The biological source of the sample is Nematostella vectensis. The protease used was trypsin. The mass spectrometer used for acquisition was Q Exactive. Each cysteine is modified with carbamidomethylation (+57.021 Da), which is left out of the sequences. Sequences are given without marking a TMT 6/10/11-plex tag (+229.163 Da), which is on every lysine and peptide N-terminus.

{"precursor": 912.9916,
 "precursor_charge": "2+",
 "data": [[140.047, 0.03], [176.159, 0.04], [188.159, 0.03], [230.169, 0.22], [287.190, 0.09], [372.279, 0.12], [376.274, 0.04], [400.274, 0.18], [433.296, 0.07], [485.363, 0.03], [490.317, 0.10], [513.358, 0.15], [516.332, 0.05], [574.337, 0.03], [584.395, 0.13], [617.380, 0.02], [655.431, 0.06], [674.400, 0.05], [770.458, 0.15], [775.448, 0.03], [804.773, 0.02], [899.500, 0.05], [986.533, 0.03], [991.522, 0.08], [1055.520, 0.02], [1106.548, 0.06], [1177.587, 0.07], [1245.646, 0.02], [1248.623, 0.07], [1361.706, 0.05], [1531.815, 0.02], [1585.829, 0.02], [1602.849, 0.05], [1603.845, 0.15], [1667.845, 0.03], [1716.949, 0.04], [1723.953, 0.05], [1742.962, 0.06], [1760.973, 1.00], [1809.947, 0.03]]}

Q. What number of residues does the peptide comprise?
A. Its length is 14 residues.

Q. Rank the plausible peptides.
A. GILAADESTGTM(+15.99)GK
Certainty: 99%

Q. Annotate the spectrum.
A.
376.274 → y1
433.296 → y2
1055.520 → y8
287.190 → b1
400.274 → b2
513.358 → b3
584.395 → b4
655.431 → b5
770.458 → b6
899.500 → b7
986.533 → b8
1245.646 → b11
516.332 → y3-CH4SO
617.380 → y4-CH4SO
674.400 → y5-CH4SO
775.448 → y6-CH4SO
991.522 → y8-CH4SO
1106.548 → y9-CH4SO
1177.587 → y10-CH4SO
1248.623 → y11-CH4SO
1361.706 → y12-CH4SO
372.279 → a2
485.363 → a3
230.169 → whole tag

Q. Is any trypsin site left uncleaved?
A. Zero missed sites.